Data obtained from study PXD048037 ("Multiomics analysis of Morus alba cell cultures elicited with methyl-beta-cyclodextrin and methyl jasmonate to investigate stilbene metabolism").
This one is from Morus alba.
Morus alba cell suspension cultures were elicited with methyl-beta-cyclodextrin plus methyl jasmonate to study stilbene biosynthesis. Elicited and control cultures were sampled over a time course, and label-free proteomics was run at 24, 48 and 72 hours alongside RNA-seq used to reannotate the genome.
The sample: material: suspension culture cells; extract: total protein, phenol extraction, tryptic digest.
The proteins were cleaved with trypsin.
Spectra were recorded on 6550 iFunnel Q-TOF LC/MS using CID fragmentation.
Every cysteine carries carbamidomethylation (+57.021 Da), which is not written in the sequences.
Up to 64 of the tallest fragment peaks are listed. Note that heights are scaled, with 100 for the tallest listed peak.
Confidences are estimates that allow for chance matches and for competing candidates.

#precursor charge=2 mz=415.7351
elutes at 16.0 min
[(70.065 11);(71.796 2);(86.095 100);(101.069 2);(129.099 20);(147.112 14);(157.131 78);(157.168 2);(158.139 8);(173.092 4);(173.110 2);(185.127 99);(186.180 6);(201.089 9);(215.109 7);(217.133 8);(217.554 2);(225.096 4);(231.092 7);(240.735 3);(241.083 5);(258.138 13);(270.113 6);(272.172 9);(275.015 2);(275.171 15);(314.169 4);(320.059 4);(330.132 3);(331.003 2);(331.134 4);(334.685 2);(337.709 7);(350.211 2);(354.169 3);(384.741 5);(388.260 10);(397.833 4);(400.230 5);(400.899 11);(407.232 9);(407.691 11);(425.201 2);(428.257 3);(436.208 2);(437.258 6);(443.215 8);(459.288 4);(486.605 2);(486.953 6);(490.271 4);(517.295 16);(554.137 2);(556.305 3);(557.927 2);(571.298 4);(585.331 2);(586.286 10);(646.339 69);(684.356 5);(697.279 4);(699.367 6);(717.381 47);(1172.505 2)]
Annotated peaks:
| m/z | ion |
|---|---|
| 147.112 | y1 |
| 275.171 | y2 |
| 388.260 | y3 |
| 517.295 | y4 |
| 646.339 | y5 |
| 717.381 | y6 |
| 185.127 | b2 |
| 314.169 | b3 |
| 443.215 | b4 |
| 556.305 | b5 |
| 684.356 | b6 |
| 699.367 | y6-H2O |
| 425.201 | b4-H2O |
| 157.131 | a2 |
| 173.092 | int(AE-CO) |
| 201.089 | int(AE) |
| 330.132 | int(AEE) |
| 86.095 | L/I immonium |
First choice: LAEEIQK
Posterior probability: 0.99
Not ruled out: n/a
Mods: none; Molecular formula: C36H63N9O13; Theoretical neutral mass: 829.4545 Da; Error: +1.3 ppm; Explained intensity: 67%; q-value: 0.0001; Order taken from the database: none